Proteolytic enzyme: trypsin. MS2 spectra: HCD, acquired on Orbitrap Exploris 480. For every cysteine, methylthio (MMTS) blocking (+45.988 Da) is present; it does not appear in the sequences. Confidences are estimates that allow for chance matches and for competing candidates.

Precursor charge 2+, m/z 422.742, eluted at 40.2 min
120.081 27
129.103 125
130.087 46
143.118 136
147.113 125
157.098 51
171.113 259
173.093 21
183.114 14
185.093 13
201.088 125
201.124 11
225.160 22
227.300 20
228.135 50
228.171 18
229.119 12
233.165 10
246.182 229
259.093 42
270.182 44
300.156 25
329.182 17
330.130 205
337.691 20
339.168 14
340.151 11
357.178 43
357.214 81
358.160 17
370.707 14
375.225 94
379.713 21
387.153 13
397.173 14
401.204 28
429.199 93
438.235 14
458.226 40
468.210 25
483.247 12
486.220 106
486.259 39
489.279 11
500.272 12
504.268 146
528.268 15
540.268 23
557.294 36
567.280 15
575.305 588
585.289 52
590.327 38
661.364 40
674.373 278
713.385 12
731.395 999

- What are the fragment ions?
  y7 = 731.40; y5 = 575.31; y6 = 674.37; b2 = 171.11; y2 = 246.18; int(AEE) = 330.13; y4 = 504.27; a2 = 143.12; y1 = 147.11; int(AE) = 201.09; y1-H2O = 129.10; y3 = 375.23; int(VAEE) = 429.20; y3-H2O = 357.21; int(GV) = 157.10; int(GVA) = 228.14; y1-NH3 = 130.09; b3 = 270.18; int(GVAE) = 357.18; int(EE) = 259.09; y4-H2O = 486.26; y5-H2O = 557.29; int(VAE) = 300.16; int(AE-CO) = 173.09; y6++ = 337.69; y2-H2O = 228.17; int(EEV) = 358.16; int(EV) = 229.12; y7-H2O = 713.39; int(EV-CO) = 201.12; int(EEV-H2O) = 340.15

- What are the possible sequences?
    LGVAEEVK - 0.99

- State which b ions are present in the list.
  b2 and b3.

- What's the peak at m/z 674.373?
  m/z 674.373: y6, the last 6 residues (VAEEVK), charge 1+.

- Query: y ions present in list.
  y1, y2, y3, y4, y5, y6 and y7.

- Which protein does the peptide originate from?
  Acetyl-CoA carboxylase 1 (ACC1, Q38970), residues 1642 to 1649 (other genes whose proteins hold it: 8).